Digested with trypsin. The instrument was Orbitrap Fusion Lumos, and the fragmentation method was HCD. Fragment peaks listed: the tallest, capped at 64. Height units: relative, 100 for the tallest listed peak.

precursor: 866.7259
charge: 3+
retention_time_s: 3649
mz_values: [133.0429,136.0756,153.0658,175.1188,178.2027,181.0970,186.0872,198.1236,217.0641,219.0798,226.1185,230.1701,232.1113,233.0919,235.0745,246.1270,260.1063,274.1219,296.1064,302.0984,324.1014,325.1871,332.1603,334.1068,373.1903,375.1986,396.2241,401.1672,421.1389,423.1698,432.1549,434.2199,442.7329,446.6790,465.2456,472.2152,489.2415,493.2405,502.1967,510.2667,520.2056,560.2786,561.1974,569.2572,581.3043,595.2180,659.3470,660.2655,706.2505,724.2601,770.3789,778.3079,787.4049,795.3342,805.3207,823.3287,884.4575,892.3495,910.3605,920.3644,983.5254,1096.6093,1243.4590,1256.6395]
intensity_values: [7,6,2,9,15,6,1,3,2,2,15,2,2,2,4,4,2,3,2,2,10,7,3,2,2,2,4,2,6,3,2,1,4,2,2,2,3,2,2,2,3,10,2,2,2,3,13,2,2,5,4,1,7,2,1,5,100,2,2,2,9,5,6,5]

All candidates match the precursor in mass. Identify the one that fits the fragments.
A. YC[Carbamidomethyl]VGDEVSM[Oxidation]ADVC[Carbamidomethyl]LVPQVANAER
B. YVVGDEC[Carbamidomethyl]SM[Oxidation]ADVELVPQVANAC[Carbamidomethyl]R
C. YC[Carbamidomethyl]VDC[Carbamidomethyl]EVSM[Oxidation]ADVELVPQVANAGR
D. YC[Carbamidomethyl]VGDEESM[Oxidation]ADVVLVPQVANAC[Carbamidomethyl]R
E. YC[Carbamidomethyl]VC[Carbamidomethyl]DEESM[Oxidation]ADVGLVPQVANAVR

Candidate A, YC[Carbamidomethyl]VGDEVSM[Oxidation]ADVC[Carbamidomethyl]LVPQVANAER.

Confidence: secure, 99%
Interpreted peaks:
133.0429,C(cam) immonium
136.0756,Y immonium
175.1188,y1
186.0872,internal AN
198.1236,internal PQ-CO
217.0641,internal SM[Oxidation]-H2O
219.0798,internal M[Oxidation]A
226.1185,internal PQ
232.1113,internal C[Carbamidomethyl]V-CO
235.0745,internal SM[Oxidation]
246.1270,internal C[Carbamidomethyl]L-CO
260.1063,internal C[Carbamidomethyl]V
274.1219,internal C[Carbamidomethyl]L
296.1064,a2
302.0984,internal GDE
324.1014,b2
325.1871,internal VPQ
334.1068,internal M[Oxidation]AD
373.1903,internal VC[Carbamidomethyl]L
375.1986,y3
396.2241,internal PQVA
401.1672,internal VGDE
421.1389,internal SM[Oxidation]AD
423.1698,b3
432.1549,internal C[Carbamidomethyl]VGD
434.2199,y8-NH3 2+
442.7329,y8 2+
472.2152,y4-NH3
489.2415,y4
510.2667,internal PQVAN
560.2786,y5
581.3043,internal PQVANA
595.2180,b5
659.3470,y6
706.2505,b6-H2O
724.2601,b6
770.3789,y7-NH3
787.4049,y7
795.3342,a7
805.3207,b7-H2O
823.3287,b7
884.4575,y8
892.3495,b8-H2O
910.3605,b8
983.5254,y9
1096.6093,y10
1243.4590,b11
1256.6395,y11